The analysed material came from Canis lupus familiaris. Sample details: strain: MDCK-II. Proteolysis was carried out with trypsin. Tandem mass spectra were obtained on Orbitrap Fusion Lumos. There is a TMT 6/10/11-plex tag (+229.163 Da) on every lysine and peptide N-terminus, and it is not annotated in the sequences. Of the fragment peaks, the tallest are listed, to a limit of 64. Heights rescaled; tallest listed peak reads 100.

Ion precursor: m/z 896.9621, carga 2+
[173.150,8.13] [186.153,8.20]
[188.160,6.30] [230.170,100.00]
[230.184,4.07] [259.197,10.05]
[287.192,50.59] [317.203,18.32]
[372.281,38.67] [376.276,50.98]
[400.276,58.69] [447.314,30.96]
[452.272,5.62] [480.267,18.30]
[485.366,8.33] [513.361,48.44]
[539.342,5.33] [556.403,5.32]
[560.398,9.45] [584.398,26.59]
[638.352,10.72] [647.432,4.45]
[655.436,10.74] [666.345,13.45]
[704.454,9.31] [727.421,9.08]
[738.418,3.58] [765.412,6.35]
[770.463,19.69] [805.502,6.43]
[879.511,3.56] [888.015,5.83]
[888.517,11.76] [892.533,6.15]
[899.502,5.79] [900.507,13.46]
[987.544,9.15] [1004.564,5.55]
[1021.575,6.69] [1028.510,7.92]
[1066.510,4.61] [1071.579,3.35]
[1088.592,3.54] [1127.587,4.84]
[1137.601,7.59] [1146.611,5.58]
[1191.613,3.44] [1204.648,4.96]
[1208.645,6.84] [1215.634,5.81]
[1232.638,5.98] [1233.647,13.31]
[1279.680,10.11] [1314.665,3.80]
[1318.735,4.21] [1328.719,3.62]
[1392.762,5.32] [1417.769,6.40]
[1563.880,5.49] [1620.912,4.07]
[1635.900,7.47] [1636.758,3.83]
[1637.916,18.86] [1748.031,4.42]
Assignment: SYWVGEDSTYK
Certainty: 0.99
Lower-ranked matches: none close
Elemental formula: C77[13C]8H123N15[15N]2O25
Error: +0.6 ppm
Intensity explained: 31%
Cleavages seen: 7 of 10
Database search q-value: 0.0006
Source protein: Large ribosomal subunit protein eL15 (RPL15, E2QXF3)
Location: 118-128
Cleavage: one end was not made by the enzyme
Residues whose order the peaks leave open: G5-D7, S8-T9
Marked peaks: [(230.170, "cleaved tag"), (317.203, "b1"), (376.276, "y1"), (452.272, "a2"), (480.267, "b2"), (539.342, "y2"), (638.352, "a3"), (666.345, "b3"), (727.421, "y4"), (765.412, "b4"), (1028.510, "y7"), (1066.510, "b7"), (1127.587, "y8")]